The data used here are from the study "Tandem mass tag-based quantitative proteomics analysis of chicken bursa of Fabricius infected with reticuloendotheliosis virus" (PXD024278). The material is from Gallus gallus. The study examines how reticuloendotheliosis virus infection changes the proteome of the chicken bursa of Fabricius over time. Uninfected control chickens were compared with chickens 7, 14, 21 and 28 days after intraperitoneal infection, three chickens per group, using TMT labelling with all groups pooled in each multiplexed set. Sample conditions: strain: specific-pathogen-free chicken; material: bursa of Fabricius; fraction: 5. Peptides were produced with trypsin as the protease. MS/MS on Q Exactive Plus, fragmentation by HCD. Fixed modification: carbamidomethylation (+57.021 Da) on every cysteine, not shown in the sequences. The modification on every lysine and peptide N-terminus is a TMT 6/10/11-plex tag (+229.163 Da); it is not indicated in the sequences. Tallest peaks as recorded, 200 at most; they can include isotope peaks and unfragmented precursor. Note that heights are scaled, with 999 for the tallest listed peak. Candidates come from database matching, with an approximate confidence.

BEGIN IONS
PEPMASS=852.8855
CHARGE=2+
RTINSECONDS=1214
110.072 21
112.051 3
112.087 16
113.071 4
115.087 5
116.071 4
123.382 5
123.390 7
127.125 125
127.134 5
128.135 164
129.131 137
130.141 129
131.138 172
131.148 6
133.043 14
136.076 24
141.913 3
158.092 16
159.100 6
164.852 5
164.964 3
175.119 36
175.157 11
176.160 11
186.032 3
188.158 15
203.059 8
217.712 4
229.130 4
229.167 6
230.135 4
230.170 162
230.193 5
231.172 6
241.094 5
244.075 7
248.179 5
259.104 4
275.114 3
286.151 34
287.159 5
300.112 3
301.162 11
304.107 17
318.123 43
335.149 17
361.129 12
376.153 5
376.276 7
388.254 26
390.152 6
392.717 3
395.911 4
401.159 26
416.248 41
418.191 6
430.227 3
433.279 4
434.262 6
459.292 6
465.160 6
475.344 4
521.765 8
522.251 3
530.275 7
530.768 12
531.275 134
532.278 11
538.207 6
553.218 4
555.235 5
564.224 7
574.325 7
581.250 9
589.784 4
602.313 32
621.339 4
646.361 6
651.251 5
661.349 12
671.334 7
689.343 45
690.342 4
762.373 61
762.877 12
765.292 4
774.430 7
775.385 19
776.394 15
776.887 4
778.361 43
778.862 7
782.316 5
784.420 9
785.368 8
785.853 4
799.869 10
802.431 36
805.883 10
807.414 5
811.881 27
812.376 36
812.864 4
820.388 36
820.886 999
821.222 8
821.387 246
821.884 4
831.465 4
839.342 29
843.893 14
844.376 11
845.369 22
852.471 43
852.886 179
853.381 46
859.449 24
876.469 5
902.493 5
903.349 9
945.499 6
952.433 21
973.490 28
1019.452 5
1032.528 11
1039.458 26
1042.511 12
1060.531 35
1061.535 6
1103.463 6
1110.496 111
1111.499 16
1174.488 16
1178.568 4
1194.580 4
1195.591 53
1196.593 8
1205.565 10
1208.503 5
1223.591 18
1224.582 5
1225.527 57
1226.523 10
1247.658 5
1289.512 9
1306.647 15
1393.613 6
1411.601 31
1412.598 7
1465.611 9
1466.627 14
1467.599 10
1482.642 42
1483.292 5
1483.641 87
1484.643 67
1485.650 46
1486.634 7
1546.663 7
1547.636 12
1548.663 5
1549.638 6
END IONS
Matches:
1. WDASLGNSYM[Oxidation]CR (0.99)
PTMs: oxidation on M10
Molecular formula: C69[13C]4H110N19[15N]O23S2
Monoisotopic mass: 1703.7599 Da
Intensity explained: 74%
From protein: Lysosome-associated membrane glycoprotein 2 (LAMP2, Q90617)
Organism: Gallus gallus
Stretches of unproven order: none
Ion assignments: 112.09 -> R-NH3 immonium; 127.13 -> reporter; 127.13 -> reporter; 128.14 -> reporter; 129.13 -> reporter; 130.14 -> reporter; 131.14 -> reporter; 131.15 -> reporter; 133.04 -> C(cam) immonium; 136.08 -> Y immonium; 158.09 -> y1-NH3; 175.12 -> y1; 230.17 -> intact tag; 231.17 -> intact tag iso1; 241.09 -> int(GNS-H2O); 259.10 -> int(GNS); 318.12 -> y2-NH3; 335.15 -> y2; 388.25 -> a1; 416.25 -> b1; 465.16 -> y3-NH3; 531.28 -> b2; 532.28 -> b2 iso1; 581.25 -> y4-CH4SO; 602.31 -> b3; 661.35 -> a4; 671.33 -> b4-H2O; 689.34 -> b4; 690.34 -> b4 iso1; 774.43 -> a5; 784.42 -> b5-H2O; 802.43 -> b5; 820.89 -> p-CH4SO²⁺; 821.39 -> p-CH4SO²⁺ iso1; 821.88 -> p-CH4SO²⁺ iso2; 839.34 -> y7-CH4SO; 844.38 -> p-NH3²⁺; 852.89 -> p²⁺; 853.38 -> p²⁺ iso1; 859.45 -> b6; 903.35 -> y7; 945.50 -> a7; 952.43 -> y8-CH4SO; 973.49 -> b7; 1032.53 -> a8; 1039.46 -> y9-CH4SO; 1042.51 -> b8-H2O; 1060.53 -> b8; 1061.54 -> b8 iso1; 1103.46 -> y9; 1110.50 -> y10-CH4SO; 1111.50 -> y10-CH4SO iso1; 1174.49 -> y10; 1195.59 -> a9; 1196.59 -> a9 iso1; 1205.57 -> b9-H2O; 1223.59 -> b9; 1225.53 -> y11-CH4SO; 1226.52 -> y11-CH4SO iso1; 1289.51 -> y11